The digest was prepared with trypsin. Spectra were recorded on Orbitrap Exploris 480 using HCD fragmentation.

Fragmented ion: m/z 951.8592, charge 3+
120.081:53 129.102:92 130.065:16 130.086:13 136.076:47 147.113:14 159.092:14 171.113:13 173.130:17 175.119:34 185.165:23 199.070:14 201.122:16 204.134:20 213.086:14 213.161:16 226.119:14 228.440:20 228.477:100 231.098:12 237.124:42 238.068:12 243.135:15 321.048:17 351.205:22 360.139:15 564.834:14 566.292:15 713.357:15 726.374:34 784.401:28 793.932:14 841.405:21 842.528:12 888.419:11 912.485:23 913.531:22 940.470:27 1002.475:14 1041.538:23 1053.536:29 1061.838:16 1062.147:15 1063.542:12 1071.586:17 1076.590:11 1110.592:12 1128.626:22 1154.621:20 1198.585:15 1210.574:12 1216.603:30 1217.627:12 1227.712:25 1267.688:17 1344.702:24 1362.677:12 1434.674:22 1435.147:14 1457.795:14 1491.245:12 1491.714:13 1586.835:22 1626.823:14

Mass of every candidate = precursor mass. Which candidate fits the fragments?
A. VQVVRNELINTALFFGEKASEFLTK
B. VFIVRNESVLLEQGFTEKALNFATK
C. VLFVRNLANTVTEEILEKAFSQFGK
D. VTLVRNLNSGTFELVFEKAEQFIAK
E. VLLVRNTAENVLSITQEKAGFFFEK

VLFVRNLANTVTEEILEKAFSQFGK (C). b and y ions matched in the spectrum: 1 for A, 1 for B, 18 for C, 2 for D and 2 for E.

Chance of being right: 0.99
Labelled peaks: 120.081: immonium F, 129.102: y1-18, 130.086: y1-17, 147.113: y1, 185.165: a2, 204.134: y2, 213.161: b2, 351.205: y3, 360.139: internal-TEE, 564.834: b10(2+), 566.292: y5, 713.357: y6, 784.401: y7, 793.932: b14(2+), 842.528: b7, 912.485: y8, 1041.538: y9, 1154.621: y10, 1227.712: b11, 1267.688: y11, 1457.795: b13, 1586.835: b14, 1626.823: y14